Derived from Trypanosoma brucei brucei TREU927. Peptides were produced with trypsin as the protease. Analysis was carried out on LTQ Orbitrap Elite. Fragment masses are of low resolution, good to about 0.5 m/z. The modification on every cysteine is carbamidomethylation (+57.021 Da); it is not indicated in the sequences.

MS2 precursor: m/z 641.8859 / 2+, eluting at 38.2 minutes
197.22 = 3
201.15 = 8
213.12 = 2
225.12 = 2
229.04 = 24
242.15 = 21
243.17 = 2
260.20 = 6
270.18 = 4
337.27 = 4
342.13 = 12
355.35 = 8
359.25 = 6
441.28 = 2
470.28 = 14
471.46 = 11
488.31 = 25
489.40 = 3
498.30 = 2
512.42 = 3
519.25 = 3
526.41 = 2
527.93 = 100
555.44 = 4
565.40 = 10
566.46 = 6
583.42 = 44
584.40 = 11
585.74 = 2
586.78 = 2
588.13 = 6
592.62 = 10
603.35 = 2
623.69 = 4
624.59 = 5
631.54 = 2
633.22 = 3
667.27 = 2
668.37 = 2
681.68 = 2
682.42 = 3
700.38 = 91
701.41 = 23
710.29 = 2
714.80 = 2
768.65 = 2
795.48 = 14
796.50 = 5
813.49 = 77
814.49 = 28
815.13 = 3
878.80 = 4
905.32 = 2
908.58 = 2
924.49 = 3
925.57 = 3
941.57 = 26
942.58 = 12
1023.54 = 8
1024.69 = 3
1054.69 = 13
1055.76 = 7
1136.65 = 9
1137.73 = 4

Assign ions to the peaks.
260.20,y2 +LK
359.25,y3 +V
488.31,y4 +E
603.35,y5 +D
700.38,y6 +P
813.49,y7 +L
941.57,y8 +K
1054.69,y9 +L
527.93,y9^2
592.62,y10^2 +E
229.04,b2 +VE
342.13,b3 +L
470.28,b4 +K
583.42,b5 +L
795.48,b7 +PD
924.49,b8 +E
1023.54,b9 +V
1136.65,b10 +L
242.15,y2-H2O
682.42,y6-H2O
565.40,b5-H2O
201.15,a2
555.44,a5
489.40,y4 M+1
584.40,b5 M+1
701.41,y6 M+1
814.49,y7 M+1
942.58,y8 M+1
1024.69,b9 M+1
1055.76,y9 M+1
1137.73,b10 M+1

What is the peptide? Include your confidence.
{"VELKLPDEVLK": "99%"}

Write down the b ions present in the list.
b2, b3, b4, b5, b7, b8, b9 and b10.

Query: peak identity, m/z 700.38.
The ion observed at m/z 700.38 is y6. It represents the last 6 residues (PDEVLK), charge 1+.

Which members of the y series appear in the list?
y2, y3, y4, y5, y6, y7, y8, y9 and y10.